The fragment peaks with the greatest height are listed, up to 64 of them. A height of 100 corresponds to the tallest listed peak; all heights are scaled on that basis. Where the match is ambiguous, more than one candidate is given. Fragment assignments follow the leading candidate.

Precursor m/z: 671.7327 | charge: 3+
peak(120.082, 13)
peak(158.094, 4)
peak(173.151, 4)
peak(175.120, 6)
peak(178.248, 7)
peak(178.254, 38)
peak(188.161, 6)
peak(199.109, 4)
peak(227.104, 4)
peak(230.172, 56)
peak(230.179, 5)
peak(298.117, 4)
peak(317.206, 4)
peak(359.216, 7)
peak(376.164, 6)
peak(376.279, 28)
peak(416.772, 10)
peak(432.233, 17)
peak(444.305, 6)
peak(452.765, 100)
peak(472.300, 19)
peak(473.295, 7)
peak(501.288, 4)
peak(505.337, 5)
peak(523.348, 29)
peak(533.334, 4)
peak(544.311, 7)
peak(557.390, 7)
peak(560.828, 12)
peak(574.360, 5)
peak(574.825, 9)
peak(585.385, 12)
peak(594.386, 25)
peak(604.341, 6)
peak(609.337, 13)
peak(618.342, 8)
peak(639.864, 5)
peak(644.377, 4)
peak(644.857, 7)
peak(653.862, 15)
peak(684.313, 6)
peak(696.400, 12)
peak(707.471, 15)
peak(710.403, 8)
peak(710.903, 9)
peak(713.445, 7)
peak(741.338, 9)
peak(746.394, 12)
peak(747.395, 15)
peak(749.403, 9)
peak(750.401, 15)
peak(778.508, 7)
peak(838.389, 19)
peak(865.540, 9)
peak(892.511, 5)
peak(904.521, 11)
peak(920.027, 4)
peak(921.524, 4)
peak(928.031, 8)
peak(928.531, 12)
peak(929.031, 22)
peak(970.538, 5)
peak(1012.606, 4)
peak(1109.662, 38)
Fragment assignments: immonium F 120.082 | intact tag 230.172 | b1 317.206 | y1 376.279 | b2 432.233 | b4^2+ 452.765 | int(DK(tmt)) 473.295 | b5^2+ 501.288 | y2-18 505.337 | y2 523.348 | b6^2+ 574.825 | y3 594.386 | y9-17^2+ 604.341 | b7-18^2+ 609.337 | b7^2+ 618.342 | b8-18^2+ 644.857 | b8^2+ 653.862 | y4 707.471 | b9^2+ 710.403 | b9^2+ M+1 710.903 | y5 778.508 | y6 865.540 | b4 904.521 | y7 1012.606 | y8 1109.662
Best candidate: (tmt)-SDK(tmt)DPFSALAFK(tmt)
Conf.: 0.99
Other candidates: -
Formula: C85[13C]12H152N17[15N]3O25
Calculated mass: 2012.1551 Da
Error: +10.5 ppm
Share of listed intensity explained: 56%
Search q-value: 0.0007
Protein: Elongation factor G (fusA, B8G1W3)
Organism: Desulfitobacterium hafniense
Observed mass: 2012.176 Da
Order not shown by the fragments: K3-D4

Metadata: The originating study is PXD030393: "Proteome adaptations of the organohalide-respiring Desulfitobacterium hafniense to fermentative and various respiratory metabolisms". The sample derives from Desulfitobacterium hafniense DCB-2. Conditions of this sample: strain: DCB-2; material: cells; extract: OFF-Gel peptide fraction; fraction: 06. Digestion was done with trypsin. Spectra were acquired by HCD fragmentation; the instrument was Orbitrap Fusion Lumos.